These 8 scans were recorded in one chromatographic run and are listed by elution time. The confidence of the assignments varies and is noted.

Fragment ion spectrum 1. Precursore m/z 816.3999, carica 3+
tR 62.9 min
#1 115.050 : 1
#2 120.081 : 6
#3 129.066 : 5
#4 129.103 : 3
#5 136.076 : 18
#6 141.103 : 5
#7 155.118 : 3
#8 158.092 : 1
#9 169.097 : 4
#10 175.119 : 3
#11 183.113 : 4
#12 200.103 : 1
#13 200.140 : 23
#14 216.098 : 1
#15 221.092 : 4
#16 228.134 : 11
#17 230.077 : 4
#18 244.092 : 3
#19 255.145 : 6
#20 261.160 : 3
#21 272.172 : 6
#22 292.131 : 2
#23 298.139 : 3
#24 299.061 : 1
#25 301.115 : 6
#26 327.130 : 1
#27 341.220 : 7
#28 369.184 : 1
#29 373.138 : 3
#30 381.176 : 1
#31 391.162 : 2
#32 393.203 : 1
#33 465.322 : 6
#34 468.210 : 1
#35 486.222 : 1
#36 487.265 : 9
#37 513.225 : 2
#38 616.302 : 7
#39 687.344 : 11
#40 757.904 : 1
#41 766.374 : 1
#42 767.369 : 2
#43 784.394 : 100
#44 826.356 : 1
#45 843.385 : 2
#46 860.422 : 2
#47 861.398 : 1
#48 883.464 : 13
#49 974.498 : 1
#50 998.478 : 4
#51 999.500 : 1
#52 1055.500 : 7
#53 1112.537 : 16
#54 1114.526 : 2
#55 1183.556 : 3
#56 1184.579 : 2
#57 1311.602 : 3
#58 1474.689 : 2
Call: NILFNEELYGAAGGDVPAETNPR
Conf.: confident, 99%
Next best: none
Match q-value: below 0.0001 | Protein: Na+/H+ antiporter NhaC family protein (FUT82_03655, A0A0B7GWK6) | Order not shown by the fragments: N1-I2, F4-E7, Y9-A11, T20-N21
Interpreted peaks: 784.39 -> y7, 200.14 -> a2, 136.08 -> imm(Y), 1112.54 -> y11, 883.46 -> y8, 687.34 -> y6, 228.13 -> b2, 487.27 -> y4, 1055.50 -> y10, 616.30 -> y5, 341.22 -> b3, 272.17 -> y2, 255.15 -> y2-NH3, 120.08 -> imm(F), 301.12 -> int. AGGD, 141.10 -> int. PA-CO, 129.07 -> int. GA, 230.08 -> int. GGD, 169.10 -> int. PA, 998.48 -> y9, 221.09 -> int. YG, 175.12 -> y1, 1183.56 -> y12, 373.14 -> int. NEE, 298.14 -> int. PAE, 261.16 -> int. LF, 244.09 -> int. NE, 860.42 -> b7, 1474.69 -> y15, 843.39 -> b7-NH3, 767.37 -> y7-NH3, 292.13 -> int. YGA, 391.16 -> int. FNE, 486.22 -> int. NEEL, 158.09 -> y1-NH3, 200.10 -> int. GAA, 216.10 -> int. TN, 369.18 -> y3-NH3, 115.05 -> int. GG, 766.37 -> y7-H2O

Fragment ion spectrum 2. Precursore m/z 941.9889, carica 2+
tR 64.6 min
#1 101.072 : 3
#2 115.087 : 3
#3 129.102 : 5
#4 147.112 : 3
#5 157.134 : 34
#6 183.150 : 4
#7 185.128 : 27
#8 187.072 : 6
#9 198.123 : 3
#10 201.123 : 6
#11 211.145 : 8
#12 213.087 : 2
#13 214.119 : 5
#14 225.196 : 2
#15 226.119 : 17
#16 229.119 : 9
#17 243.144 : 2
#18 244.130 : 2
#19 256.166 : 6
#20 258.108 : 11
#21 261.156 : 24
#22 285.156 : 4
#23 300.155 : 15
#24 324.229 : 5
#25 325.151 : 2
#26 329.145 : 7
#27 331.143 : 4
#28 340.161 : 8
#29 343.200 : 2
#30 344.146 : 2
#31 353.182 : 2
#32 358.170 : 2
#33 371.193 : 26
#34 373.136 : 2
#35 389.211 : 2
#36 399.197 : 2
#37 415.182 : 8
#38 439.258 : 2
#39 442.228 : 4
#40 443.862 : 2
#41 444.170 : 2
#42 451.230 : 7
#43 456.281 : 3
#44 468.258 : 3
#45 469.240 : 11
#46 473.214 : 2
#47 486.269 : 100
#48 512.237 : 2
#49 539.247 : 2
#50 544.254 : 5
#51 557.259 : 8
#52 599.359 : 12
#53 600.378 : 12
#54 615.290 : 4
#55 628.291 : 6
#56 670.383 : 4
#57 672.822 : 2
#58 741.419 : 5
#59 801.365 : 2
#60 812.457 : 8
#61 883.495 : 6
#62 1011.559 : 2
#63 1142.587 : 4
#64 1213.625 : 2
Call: AIADIDAAMQAAAALPQNK
Conf.: confident, 99%
Next best: none
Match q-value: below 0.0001 | Order not shown by the fragments: A1-I2, I5-A7
Interpreted peaks: 486.27 -> y4, 157.13 -> a2, 185.13 -> b2, 371.19 -> b4, 261.16 -> y2, 226.12 -> int. PQ, 300.16 -> int. IAD, 599.36 -> y5, 469.24 -> y4-NH3, 258.11 -> int. DAA, 229.12 -> int. DI, 812.46 -> y8, 211.15 -> int. LP, 415.18 -> int. ADID, 340.16 -> int. PQN, 883.50 -> y9, 187.07 -> int. AD, 256.17 -> b3, 201.12 -> int. DI-CO, 214.12 -> int. AAA, 129.10 -> y1-H2O, 741.42 -> y7, 285.16 -> int. AAAA, 331.14 -> int. AMQ, 183.15 -> int. LP-CO, 1142.59 -> y11, 670.38 -> y6, 147.11 -> y1, 468.26 -> y4-H2O, 198.12 -> int. PQ-CO, 101.07 -> imm(Q), 344.15 -> int. DID, 389.21 -> y3, 244.13 -> y2-NH3, 1011.56 -> y10, 353.18 -> b4-H2O, 243.14 -> y2-H2O, 1213.63 -> y12

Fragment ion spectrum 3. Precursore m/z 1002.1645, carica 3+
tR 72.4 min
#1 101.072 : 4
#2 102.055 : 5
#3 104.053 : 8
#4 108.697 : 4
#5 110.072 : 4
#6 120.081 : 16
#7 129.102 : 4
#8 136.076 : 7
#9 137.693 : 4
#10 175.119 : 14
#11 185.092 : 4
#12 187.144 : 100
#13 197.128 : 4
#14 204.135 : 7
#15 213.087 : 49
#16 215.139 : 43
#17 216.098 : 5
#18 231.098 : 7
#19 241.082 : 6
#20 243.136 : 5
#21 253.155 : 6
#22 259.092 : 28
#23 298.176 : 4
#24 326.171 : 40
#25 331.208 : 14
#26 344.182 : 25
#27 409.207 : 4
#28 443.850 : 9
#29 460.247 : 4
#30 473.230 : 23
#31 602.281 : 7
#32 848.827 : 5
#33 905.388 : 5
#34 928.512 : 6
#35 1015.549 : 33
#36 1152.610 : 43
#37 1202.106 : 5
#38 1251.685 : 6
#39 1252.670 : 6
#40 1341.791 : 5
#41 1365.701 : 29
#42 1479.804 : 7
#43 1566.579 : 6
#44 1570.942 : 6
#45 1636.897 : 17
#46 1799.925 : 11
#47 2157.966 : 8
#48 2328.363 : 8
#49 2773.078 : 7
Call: TLEEMPDIFEYGTINVHSNAGLLEGVR
Conf.: confident, 99%
Next best: none
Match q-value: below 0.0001 | Order not shown by the fragments: T1-L2, M5-E10, G12-I14, N19-L23, G25-V26
Interpreted peaks: 187.14 -> a2, 213.09 -> int. PD, 1152.61 -> y11, 215.14 -> b2, 326.17 -> b3-H2O, 1015.55 -> y10, 1365.70 -> y13, 259.09 -> int. EE, 344.18 -> b3, 473.23 -> b4, 1636.90 -> y16, 120.08 -> imm(F), 331.21 -> y3, 175.12 -> y1, 1799.93 -> y17, 104.05 -> imm(M), 136.08 -> imm(Y), 602.28 -> int. PDIFE, 231.10 -> int. EE-CO, 1251.69 -> y12, 241.08 -> int. EE-H2O, 928.51 -> y9, 102.06 -> imm(E), 110.07 -> imm(H), 197.13 -> b2-H2O, 185.09 -> int. PD-CO, 460.25 -> y4

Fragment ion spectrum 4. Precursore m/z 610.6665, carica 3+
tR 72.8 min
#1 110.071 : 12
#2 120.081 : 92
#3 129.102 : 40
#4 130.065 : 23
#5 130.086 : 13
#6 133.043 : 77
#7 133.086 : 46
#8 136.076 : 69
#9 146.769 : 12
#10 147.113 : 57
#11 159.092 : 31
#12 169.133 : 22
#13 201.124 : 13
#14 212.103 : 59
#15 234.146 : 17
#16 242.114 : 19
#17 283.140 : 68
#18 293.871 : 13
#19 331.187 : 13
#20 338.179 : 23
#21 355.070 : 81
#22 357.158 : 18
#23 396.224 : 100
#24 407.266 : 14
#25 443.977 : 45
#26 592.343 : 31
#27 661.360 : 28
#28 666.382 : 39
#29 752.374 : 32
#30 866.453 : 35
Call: NPALPVC[Carbamidomethyl]VLAEGTTFLK
Conf.: confident, 99%
Next best: none
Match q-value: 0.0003 | Protein: Hexokinase (FUT82_04650, A0A0B7GQK8) | Order not shown by the fragments: N1-P2, P5-V6, V8-L9, A10-E11, G12-T14, F15-L16
Interpreted peaks: 396.22 -> b4, 120.08 -> imm(F), 133.04 -> imm(C(cam)), 283.14 -> b3, 212.10 -> b2, 147.11 -> y1, 129.10 -> y1-H2O, 666.38 -> y6, 866.45 -> y8, 752.37 -> b7, 592.34 -> b6, 357.16 -> int. PVC[Carbamidomethyl], 407.27 -> y3, 130.09 -> y1-NH3

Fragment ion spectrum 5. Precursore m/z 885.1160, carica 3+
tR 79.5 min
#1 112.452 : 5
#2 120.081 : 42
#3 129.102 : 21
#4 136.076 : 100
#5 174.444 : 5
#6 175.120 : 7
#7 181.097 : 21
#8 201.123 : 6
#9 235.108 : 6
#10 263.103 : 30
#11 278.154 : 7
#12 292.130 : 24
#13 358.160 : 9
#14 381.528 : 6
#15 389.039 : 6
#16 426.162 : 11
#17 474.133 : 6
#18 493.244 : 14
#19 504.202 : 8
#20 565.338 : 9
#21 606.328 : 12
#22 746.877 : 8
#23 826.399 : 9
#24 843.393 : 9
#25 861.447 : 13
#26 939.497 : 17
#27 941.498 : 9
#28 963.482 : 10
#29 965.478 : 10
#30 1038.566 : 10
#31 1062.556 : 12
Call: FDYQPPLKEC[Carbamidomethyl]TLVVEDIINTMK
Conf.: probable, 90%
Next best: none
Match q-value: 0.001 | Protein: DNA-directed RNA polymerase subunit beta (rpoB, A0A0B7GX19) | Order not shown by the fragments: F1-D2, Q4-V13, E15-I17, N19-T20, M21-K22
Interpreted peaks: 136.08 -> imm(Y), 120.08 -> imm(F), 263.10 -> b2, 292.13 -> int. YQ, 181.10 -> y3-H2O^2+, 129.10 -> y1-H2O, 493.24 -> y4, 1062.56 -> y9, 606.33 -> y5, 426.16 -> b3, 963.48 -> y8, 565.34 -> int. PPLKE, 358.16 -> int. EDI, 843.39 -> b7-H2O, 278.15 -> y2, 235.11 -> a2

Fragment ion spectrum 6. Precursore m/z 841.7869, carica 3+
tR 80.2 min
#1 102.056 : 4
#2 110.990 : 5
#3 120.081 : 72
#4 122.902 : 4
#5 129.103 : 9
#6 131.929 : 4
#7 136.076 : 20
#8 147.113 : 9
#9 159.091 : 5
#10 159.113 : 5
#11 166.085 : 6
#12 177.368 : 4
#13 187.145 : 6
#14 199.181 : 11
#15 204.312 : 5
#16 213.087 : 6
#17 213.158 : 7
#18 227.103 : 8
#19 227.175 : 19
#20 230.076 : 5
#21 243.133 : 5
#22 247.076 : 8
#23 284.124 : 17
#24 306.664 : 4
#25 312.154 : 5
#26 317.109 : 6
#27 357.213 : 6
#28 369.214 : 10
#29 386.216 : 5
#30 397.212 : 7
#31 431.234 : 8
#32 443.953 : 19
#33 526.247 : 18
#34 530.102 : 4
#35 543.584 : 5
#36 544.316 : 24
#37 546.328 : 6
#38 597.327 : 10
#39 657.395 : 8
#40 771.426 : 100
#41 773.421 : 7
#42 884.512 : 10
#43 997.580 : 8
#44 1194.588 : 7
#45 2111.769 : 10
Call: ILVM[Oxidation]ALGYSNDFSVLIPEGIEVK
Conf.: probable, 90%
Next best: none
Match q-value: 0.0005 | Protein: Large ribosomal subunit protein uL6 (rplF, A0A0B7H039) | Order not shown by the fragments: V3-A5, G7-L15, P17-V22
Interpreted peaks: 771.43 -> y7, 120.08 -> imm(F), 544.32 -> b5, 136.08 -> imm(Y), 227.18 -> b2, 526.25 -> int. PEGIE, 284.12 -> int. PEG, 199.18 -> a2, 884.51 -> y8, 129.10 -> y1-H2O, 147.11 -> y1, 431.23 -> int. LVM[Oxidation]A, 657.40 -> b6, 227.10 -> int. PE, 213.16 -> int. LV, 317.11 -> int. SND, 357.21 -> y3-H2O, 386.22 -> y7^2+, 230.08 -> int. ND, 243.13 -> int. IE, 102.06 -> imm(E)

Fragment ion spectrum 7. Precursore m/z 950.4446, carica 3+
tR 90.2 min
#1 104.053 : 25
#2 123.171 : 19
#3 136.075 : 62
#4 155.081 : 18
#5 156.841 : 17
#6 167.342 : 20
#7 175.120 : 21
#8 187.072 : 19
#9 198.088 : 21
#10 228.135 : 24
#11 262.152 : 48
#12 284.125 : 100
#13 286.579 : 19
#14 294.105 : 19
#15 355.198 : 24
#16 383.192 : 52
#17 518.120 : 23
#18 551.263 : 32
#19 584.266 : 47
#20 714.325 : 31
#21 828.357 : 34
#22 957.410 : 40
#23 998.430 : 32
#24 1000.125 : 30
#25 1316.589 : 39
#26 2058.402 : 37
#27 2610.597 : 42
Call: EGGLSSAIPGEVAGMLYM[Oxidation]LENYGTMSR
Conf.: likely, 75%
Next best: EGGLSSAIPGEVAGM[Oxidation]LYMLENYGTMSR, unlikely, 15%
Protein: Glutathione hydrolase proenzyme (ggt, A0A0B7GPJ9)
Interpreted peaks (top candidate): 284.13 -> int. PGE, 136.08 -> imm(Y), 383.19 -> int. PGEV, 262.15 -> y2, 584.27 -> b7-H2O, 957.41 -> y8, 1316.59 -> y11-CH4SO, 551.26 -> y5, 714.33 -> y6, 104.05 -> imm(M), 228.14 -> int. GGL, 175.12 -> y1, 187.07 -> b2, 155.08 -> int. PG

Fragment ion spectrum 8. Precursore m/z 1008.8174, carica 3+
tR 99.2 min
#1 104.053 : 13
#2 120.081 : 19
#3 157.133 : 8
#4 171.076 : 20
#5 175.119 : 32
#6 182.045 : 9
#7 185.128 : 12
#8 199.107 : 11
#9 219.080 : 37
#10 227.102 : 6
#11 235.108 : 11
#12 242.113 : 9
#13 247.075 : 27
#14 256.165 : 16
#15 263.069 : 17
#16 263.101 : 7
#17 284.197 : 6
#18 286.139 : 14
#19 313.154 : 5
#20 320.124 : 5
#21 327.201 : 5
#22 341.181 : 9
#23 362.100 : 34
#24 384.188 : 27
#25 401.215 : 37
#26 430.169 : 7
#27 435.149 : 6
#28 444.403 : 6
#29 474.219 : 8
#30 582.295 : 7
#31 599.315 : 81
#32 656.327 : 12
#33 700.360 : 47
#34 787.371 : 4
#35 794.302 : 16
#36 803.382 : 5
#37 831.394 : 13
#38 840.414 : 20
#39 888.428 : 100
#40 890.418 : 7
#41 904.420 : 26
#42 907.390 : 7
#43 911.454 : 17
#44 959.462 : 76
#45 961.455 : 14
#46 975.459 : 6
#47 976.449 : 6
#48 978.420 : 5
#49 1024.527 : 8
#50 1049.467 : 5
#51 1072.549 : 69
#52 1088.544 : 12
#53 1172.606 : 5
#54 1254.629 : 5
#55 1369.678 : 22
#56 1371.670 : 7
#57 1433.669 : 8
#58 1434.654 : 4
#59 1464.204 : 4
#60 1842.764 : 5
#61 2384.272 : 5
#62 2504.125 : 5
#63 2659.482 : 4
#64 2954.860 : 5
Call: DMDFDGLLAALATGTVDM[Oxidation]VLAGMTPTPER
Conf.: confident, 99%
Next best: none
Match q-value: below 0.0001 | Protein: ABC transporter, substrate-binding protein, family 3 (FUT82_03680, A0A0B7GX12) | Order not shown by the fragments: D1-M2, F4-G6, L11-V16, D17-V19, P25-T26, P27-E28
Interpreted peaks: 888.43 -> y8, 599.32 -> y5, 959.46 -> y9, 1072.55 -> y10, 700.36 -> y6, 219.08 -> a2, 401.22 -> y3, 362.10 -> b3, 175.12 -> y1, 247.08 -> b2, 384.19 -> y3-NH3, 1369.68 -> y13-CH4SO, 120.08 -> imm(F), 263.07 -> int. DM[Oxidation], 794.30 -> b7, 256.17 -> int. LAA, 286.14 -> int. DGL, 831.39 -> y7, 104.05 -> imm(M), 185.13 -> int. LA, 235.11 -> int. DF-CO, 199.11 -> int. TP, 157.13 -> int. LA-CO, 1433.67 -> y13, 263.10 -> int. DF, 582.30 -> y5-NH3, 907.39 -> b8, 284.20 -> int. GLL, 435.15 -> int. DFDG, 227.10 -> int. PE, 320.12 -> int. FDG, 978.42 -> b9, 1049.47 -> b10, 1172.61 -> y23^2+, 327.20 -> int. AALA

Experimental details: Sample conditions: material: cell pellet. Enzyme: trypsin. The experiment used Q Exactive as its mass spectrometer.